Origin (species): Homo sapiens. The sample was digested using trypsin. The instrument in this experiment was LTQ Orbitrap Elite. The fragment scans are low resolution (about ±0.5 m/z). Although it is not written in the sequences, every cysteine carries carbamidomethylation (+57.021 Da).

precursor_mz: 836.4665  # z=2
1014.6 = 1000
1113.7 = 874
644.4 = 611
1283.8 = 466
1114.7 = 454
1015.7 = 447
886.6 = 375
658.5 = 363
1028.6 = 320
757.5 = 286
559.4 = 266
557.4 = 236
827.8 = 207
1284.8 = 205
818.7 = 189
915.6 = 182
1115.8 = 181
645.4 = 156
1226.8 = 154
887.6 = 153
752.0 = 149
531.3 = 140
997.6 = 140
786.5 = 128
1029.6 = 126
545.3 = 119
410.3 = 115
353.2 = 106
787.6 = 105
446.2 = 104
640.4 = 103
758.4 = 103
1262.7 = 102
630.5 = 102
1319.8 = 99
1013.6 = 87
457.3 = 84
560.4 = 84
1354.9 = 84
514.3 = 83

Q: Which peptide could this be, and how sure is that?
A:
* LGFAGLVQEISFGTTK(+4): near certain

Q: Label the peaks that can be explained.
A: {"353.2": "y3+", "410.3": "y4+", "557.4": "y5+", "644.4": "y6+", "757.5": "y7+", "886.6": "y8+", "1014.6": "y9+", "1113.7": "y10+", "1226.8": "y11+", "1283.8": "y12+", "1354.9": "y13+", "446.2": "b5+", "559.4": "b6+", "658.5": "b7+", "786.5": "b8+", "915.6": "b9+", "1028.6": "b10+", "1262.7": "b12+", "1319.8": "b13+", "997.6": "y9-NH3+", "640.4": "b7-H2O+", "531.3": "a6+", "630.5": "a7+", "827.8": "p-H2O++", "560.4": "b6+ isotope", "645.4": "y6+ isotope", "758.4": "y7+ isotope", "887.6": "y8+ isotope", "1015.7": "y9+ isotope", "1029.6": "b10+ isotope", "1114.7": "y10+ isotope", "1284.8": "y12+ isotope"}

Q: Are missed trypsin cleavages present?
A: Count: 0.